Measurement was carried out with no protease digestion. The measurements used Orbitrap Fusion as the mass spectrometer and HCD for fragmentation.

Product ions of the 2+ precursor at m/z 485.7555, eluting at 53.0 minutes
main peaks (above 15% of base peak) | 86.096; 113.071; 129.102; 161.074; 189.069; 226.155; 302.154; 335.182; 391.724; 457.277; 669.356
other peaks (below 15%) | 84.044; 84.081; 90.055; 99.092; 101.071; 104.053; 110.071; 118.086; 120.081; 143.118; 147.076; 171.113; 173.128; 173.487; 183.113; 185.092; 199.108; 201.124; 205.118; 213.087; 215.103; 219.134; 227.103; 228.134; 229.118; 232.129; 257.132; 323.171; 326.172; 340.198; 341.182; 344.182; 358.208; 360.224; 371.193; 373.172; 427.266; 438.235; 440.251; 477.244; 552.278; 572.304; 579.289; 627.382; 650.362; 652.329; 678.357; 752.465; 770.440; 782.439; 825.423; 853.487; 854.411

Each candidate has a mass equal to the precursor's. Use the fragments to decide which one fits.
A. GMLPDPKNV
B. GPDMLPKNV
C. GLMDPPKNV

A fits best.

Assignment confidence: 99%
Labelled peaks:
| m/z | ion |
|---|---|
| 84.08 | Imm-K-NH3 |
| 86.10 | Imm-L/I |
| 104.05 | Imm-M |
| 118.09 | y1 |
| 161.07 | a2 |
| 185.09 | internal-PD-CO |
| 189.07 | b2 |
| 213.09 | internal-PD |
| 215.10 | y2-NH3 |
| 226.16 | internal-PK |
| 232.13 | y2 |
| 302.15 | b3 |
| 326.17 | internal-LPD |
| 335.18 | y6(2+) |
| 340.20 | internal-PKN |
| 341.18 | internal-DPK |
| 360.22 | y3 |
| 391.72 | y7(2+) |
| 438.24 | internal-PDPK |
| 440.25 | y4-NH3 |
| 457.28 | y4 |
| 477.24 | precursor-NH3(2+) |
| 552.28 | internal-PDPKN |
| 572.30 | y5 |
| 652.33 | y6-NH3 |
| 669.36 | y6 |
| 782.44 | y7 |